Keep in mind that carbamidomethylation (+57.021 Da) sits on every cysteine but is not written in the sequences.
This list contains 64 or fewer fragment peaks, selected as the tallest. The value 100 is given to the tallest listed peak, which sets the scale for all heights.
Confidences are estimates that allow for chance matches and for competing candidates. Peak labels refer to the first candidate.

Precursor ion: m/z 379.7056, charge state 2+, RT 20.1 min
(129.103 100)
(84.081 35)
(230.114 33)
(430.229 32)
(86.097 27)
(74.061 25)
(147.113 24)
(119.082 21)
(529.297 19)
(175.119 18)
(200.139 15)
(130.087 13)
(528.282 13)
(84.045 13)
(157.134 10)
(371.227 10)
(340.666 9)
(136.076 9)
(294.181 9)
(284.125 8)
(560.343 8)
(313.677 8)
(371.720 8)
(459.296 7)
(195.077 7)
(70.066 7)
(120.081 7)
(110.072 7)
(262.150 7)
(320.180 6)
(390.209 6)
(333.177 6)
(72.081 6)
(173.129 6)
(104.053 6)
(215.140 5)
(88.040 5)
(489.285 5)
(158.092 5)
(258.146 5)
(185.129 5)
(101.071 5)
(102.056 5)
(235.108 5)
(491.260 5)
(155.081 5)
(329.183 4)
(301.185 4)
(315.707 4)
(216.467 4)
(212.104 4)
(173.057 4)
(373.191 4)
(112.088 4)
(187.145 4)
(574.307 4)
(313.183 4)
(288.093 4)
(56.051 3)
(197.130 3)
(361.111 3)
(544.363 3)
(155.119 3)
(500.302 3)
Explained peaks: 147.113 is y1+ | 333.177 is y3+ | 430.229 is y4+ | 529.297 is y5+ | 230.114 is b2+ | 329.183 is b3+ | 129.103 is y1-H2O+ | 130.087 is y1-NH3+ | 258.146 is y2-H2O+ | 320.180 is y6-H2O++ | 212.104 is b2-H2O+ | 74.061 is a1+ | 301.185 is a3+ | 284.125 is PGE internal | 70.066 is Imm-P | 72.081 is Imm-V | 84.045 is Imm-E-H2O | 84.081 is Imm-K-NH3 | 101.071 is Imm-Q | 102.056 is Imm-E
Candidates, best first:
- TQVPGEK - high
Mods: none
Mass error: -0.5 ppm
Intensity explained: 53%
Bond coverage: 4 of 6
Source protein: Uncharacterized protein (Esi_0061_0001, D8LQV9)
Location: 114-120
Observed mass: 757.397 Da

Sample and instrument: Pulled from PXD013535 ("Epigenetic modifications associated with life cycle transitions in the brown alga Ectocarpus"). Sample species: Ectocarpus siliculosus. Recorded for this sample: strain: Ec32; material: histones from isolated nuclei; extract: acid-extracted histones, SDS-PAGE gel band, protease digest. The peptides come from proteins digested with trypsin. The mass spectrometer used was Q Exactive HF-X, with HCD as the fragmentation method.